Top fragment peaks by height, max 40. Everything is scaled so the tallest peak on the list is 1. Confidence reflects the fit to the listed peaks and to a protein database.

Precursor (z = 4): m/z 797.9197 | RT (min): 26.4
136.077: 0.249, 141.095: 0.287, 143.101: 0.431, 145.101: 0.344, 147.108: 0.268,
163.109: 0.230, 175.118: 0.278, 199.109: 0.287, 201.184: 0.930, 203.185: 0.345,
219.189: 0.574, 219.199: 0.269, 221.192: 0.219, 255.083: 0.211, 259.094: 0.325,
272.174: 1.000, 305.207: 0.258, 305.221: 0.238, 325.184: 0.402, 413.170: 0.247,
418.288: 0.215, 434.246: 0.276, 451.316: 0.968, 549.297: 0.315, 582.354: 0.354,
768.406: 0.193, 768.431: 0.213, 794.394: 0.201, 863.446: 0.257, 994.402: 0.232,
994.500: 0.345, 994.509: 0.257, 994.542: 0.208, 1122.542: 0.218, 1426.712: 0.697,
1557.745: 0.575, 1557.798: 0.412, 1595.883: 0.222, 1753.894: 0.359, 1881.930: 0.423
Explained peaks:
451.316: y1
582.354: y2
768.406: y4
994.509: y6
434.246: b1
994.402: b6
1426.712: b7
1557.745: b8
1753.894: b10
1881.930: b11
325.184: int. PVQ
794.394: int. DDK[iTRAQ8plex]M
305.207: cleaved tag
Sequences that fit:
  [iTRAQ8plex]-EDQSDDK[iTRAQ8plex]MPVQLLSPEGEMK[iTRAQ8plex], probability 90%
Mods: an iTRAQ 8-plex tag on the N-terminus, an iTRAQ 8-plex tag on K7 and an iTRAQ 8-plex tag on K20
Calculated mass: 3187.6509 Da
Error: -0.4 ppm

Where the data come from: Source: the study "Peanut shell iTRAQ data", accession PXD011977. The analysed material came from Arachis hypogaea. Experimental condition: run type: fraction series; material: shell; extract: high-pH reversed-phase peptide fraction; itraq channels: mixed treatment conditions. The protease here was trypsin. Spectrometer: TripleTOF 5600.